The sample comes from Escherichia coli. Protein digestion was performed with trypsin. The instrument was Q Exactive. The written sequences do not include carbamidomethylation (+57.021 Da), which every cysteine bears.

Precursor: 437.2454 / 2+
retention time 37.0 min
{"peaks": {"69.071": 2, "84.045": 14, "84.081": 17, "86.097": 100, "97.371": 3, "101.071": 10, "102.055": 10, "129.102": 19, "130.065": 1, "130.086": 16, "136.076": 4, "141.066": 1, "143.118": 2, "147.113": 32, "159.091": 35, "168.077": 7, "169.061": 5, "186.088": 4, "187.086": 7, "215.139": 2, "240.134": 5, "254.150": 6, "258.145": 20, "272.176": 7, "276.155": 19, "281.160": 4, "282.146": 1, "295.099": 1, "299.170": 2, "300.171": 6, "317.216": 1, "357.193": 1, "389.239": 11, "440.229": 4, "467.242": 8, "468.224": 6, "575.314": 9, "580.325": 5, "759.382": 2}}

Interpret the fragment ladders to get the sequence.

The neutral mass is 872.476 Da for the 2+ precursor at m/z 437.2454.

y series, C-terminal end first, starting from the mass of water plus a proton (19.018):
y1 147.113: +128.095 = K
y2 276.155: +129.042 = E
y3 389.239: +113.084 = L/I
y4 575.314: +186.075 = W
From the last y ion up to MH+: 298.17 = a stretch of undetermined residues

We read the b series from the N-terminus, starting from a proton (1.007):
b2 186.088: +185.081 = possibly A + N, or G + Q
b3 299.170: +113.082 = L/I

That gives {185.081}LWLEK; these steps do not settle the rest. Leu and Ile weigh the same, so both are written L.

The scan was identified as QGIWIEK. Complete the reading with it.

185.081 = QG (calculated 185.080)
Its calculated mass is 872.476 Da, and the precursor gives 872.476.

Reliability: very high, 99%
Fragment matches:
- 84.045: imm(E-H2O)
- 84.081: imm(K-NH3)
- 86.097: imm(L/I)
- 101.071: a1
- 102.055: imm(E)
- 129.102: y1-H2O
- 130.086: y1-NH3
- 147.113: y1
- 159.091: imm(W)
- 168.077: b2-H2O
- 169.061: b2-NH3
- 186.088: b2
- 258.145: y2-H2O
- 272.176: internal-IW-CO
- 276.155: y2
- 281.160: b3-H2O
- 282.146: b3-NH3
- 299.170: b3
- 300.171: internal-IW
- 357.193: internal-GIW
- 389.239: y3
- 467.242: b4-H2O
- 468.224: b4-NH3
- 575.314: y4
- 580.325: b5-H2O